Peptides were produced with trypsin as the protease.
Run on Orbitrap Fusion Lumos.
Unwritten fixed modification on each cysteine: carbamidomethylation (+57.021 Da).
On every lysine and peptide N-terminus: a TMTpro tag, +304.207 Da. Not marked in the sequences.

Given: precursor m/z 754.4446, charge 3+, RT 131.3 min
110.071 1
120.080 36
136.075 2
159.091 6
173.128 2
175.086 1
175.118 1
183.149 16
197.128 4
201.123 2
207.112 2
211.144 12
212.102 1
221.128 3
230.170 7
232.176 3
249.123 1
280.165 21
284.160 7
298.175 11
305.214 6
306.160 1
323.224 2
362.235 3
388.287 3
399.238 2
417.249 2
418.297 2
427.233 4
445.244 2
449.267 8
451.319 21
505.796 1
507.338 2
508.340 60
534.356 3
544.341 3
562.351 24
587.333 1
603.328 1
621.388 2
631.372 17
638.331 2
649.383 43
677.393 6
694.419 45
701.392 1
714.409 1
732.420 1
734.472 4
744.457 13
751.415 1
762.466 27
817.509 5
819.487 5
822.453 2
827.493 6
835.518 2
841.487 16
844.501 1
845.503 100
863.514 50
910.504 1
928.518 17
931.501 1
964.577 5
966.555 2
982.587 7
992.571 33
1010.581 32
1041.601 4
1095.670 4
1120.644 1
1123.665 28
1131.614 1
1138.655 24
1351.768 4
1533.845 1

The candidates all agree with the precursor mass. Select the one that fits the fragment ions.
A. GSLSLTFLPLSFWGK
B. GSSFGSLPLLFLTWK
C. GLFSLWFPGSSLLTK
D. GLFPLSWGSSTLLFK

Choice A (GSLSLTFLPLSFWGK).

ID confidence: 99%
Peak annotations: {"845.503": "b6-18", "508.340": "y2", "863.514": "b6", "694.419": "y3", "649.383": "b4", "120.080": "imm F", "992.571": "b7-18", "1010.581": "b7", "1123.665": "b8", "762.466": "b5", "1138.655": "y7", "562.351": "b3", "451.319": "y1", "280.165": "int PLS-18", "928.518": "y5", "631.372": "b4-18", "183.149": "int LP-28", "841.487": "y4", "744.457": "b5-18", "211.144": "int LP", "298.175": "int PLS", "449.267": "b2", "982.587": "a7", "159.091": "imm W", "677.393": "y3-17", "305.214": "tag ion", "1095.670": "a8", "734.472": "a5", "1041.601": "y6", "534.356": "a3", "544.341": "b3-18", "362.235": "b1", "221.128": "int TF-28", "445.244": "int PLSF", "201.123": "int SL", "621.388": "a4", "173.128": "int SL-28", "835.518": "a6", "249.123": "int TF", "1120.644": "y7-18", "910.504": "y5-18"}
Further peaks fit a co-eluting peptide: MMAIAPNVTVMVGELVGAR, charge 3, m/z 755.08; its peaks: y1 175.118, b3 638.331, y7 701.392, b4 751.415, b5 822.453, y9 931.501, y11 1131.614